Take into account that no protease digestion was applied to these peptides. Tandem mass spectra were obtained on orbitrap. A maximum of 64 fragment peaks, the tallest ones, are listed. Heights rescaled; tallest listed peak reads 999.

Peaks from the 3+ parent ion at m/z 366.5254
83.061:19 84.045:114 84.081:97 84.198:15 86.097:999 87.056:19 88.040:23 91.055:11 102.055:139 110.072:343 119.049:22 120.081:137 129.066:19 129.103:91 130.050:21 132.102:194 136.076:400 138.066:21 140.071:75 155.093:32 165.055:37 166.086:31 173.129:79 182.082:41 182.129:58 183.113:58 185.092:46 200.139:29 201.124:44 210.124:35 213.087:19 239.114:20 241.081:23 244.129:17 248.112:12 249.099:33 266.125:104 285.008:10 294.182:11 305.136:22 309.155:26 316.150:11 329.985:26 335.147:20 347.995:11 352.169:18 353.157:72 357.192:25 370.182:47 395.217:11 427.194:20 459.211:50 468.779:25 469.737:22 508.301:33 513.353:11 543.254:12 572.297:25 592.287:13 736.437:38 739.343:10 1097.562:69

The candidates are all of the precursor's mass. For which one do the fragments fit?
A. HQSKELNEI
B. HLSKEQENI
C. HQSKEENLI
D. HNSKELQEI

Answer: C

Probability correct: 0.99
Peak assignments: 132.102 [y1], 266.125 [b2], 353.157 [b3], 739.343 [b6], 427.194 [b7^2], 248.112 [b2-H2O], 249.099 [b2-NH3], 335.147 [b3-H2O], 592.287 [b5-H2O], 1097.562 [parent], 84.045 [imm. E-H2O], 84.081 [imm. K-NH3], 86.097 [imm. L/I], 87.056 [imm. N], 102.055 [imm. E], 110.072 [imm. H]